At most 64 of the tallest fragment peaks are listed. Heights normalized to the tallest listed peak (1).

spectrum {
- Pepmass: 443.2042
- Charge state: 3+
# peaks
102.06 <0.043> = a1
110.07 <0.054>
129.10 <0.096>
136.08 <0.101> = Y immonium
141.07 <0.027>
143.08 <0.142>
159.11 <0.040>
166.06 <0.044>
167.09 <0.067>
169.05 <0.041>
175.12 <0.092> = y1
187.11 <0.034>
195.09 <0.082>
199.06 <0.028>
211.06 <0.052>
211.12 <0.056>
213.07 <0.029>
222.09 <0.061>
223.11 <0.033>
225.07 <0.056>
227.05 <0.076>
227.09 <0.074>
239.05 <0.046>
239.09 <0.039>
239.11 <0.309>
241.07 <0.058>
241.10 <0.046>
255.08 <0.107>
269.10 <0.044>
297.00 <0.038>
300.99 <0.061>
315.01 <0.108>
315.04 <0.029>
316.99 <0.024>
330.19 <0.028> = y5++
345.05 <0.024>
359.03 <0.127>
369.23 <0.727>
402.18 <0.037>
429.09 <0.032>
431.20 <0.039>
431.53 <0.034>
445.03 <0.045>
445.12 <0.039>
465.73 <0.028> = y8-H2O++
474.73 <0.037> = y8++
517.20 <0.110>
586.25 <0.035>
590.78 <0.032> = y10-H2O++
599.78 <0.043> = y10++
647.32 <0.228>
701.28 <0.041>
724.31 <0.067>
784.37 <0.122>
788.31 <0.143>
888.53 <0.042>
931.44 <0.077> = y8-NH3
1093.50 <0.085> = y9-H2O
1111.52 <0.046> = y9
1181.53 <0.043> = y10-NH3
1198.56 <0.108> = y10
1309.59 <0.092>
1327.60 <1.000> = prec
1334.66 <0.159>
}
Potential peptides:
1) [Acetyl]-SSYSSDRDRGR (confidence 90%)
Mods: acetylation on the N-terminus | Calculated monoisotopic mass: 1326.5913 Da | Backbone bonds with an ion: 5 of 10 | Observed mass: 1326.591 Da | Residues whose order the peaks leave open: S4-D6, R7-G10

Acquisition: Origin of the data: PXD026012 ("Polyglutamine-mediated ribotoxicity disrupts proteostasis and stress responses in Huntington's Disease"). The study's record names Homo sapiens and Mus musculus. Conditions of this sample: method: HCD, Orbitrap MS/MS peak list (MaxQuant). Protease for the digest: trypsin. Fragments with a clear isotope pattern were recalculated as singly charged ions.